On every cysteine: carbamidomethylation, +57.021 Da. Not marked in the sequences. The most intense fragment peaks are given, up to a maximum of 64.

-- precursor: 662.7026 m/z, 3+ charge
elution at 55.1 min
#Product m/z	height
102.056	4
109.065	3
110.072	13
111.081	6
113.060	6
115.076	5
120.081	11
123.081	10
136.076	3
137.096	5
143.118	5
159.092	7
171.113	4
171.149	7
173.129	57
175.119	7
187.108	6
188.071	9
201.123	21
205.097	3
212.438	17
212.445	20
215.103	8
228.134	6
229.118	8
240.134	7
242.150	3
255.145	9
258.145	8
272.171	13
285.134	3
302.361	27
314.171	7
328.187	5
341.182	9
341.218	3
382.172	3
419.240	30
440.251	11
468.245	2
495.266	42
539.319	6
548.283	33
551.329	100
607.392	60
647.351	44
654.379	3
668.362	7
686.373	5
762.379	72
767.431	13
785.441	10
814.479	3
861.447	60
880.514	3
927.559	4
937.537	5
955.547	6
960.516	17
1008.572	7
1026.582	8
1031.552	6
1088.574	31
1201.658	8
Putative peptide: SLGTVVEVIGAVVDVEFPR, probability 0.99
Chemical formula: C90H148N22O28; Error: +1.3 ppm; Cleavages seen: 14 of 18; Protein match: ATP synthase subunit beta (atpD, Q5ZRA1); Observed mass: 1985.086 Da
Peak annotations: 102.056 = Imm-E, 120.081 = Imm-F, 143.118 = int. LG-CO, 171.113 = int. LG, 173.129 = a2, 175.119 = y1, 187.108 = int. VD-CO, 201.123 = b2, 215.103 = int. VD, 228.134 = int. GAV, 229.118 = int. VE, 240.134 = b3-H2O, 242.150 = int. IGA, 255.145 = y2-NH3, 258.145 = b3, 272.171 = y2, 314.171 = int. VVD, 328.187 = int. VVE, 341.182 = b4-H2O, 341.218 = int. VIGA, 419.240 = y3, 440.251 = b5-H2O, 539.319 = b6-H2O, 548.283 = y4, 647.351 = y5, 668.362 = b7-H2O, 686.373 = b7, 762.379 = y6, 767.431 = b8-H2O, 785.441 = b8, 861.447 = y7, 880.514 = b9-H2O, 937.537 = b10-H2O, 955.547 = b10, 960.516 = y8, 1008.572 = b11-H2O, 1026.582 = b11, 1031.552 = y9, 1088.574 = y10, 1201.658 = y11

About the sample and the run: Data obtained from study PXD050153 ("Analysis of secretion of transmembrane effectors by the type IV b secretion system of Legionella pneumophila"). Organism(s): Legionella pneumophila. The peptides result from digestion with trypsin. Precursors were fragmented using HCD; instrument: Q Exactive.